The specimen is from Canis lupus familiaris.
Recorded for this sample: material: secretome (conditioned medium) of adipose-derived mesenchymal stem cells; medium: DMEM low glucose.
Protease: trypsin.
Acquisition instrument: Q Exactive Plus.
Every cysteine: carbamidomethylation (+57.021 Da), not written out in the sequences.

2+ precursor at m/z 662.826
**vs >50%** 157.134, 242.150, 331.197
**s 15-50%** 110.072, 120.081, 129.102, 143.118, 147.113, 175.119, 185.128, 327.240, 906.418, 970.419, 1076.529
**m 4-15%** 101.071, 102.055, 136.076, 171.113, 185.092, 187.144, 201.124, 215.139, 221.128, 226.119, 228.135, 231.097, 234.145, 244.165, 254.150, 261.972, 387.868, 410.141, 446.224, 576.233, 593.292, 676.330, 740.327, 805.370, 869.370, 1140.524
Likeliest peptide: ALGITEM[+15.9949]FDPSK
Probability correct: 0.99
Close rivals: none close
PTMs: oxidation on M7 | Cleavages seen: 10 of 11 | Precursor neutral mass: 1323.637 Da
Peaks accounted for:
* 147.11 = y1
* 234.15 = y2
* 331.20 = y3
* 446.22 = y4
* 593.29 = y5
* 740.33 = y6
* 869.37 = y7
* 970.42 = y8
* 1140.52 = y10
* 185.13 = b2
* 242.15 = b3
* 129.10 = y1-H2O
* 676.33 = y6-CH4SO
* 805.37 = y7-CH4SO
* 906.42 = y8-CH4SO
* 1076.53 = y10-CH4SO
* 157.13 = a2
* 143.12 = int. LG-CO
* 171.11 = int. LG
* 185.09 = int. PS
* 187.14 = int. IT-CO
* 215.14 = int. IT
* 231.10 = int. TE
* 410.14 = int. M[+15.9949]FD
* 102.06 = Imm-E
* 120.08 = Imm-F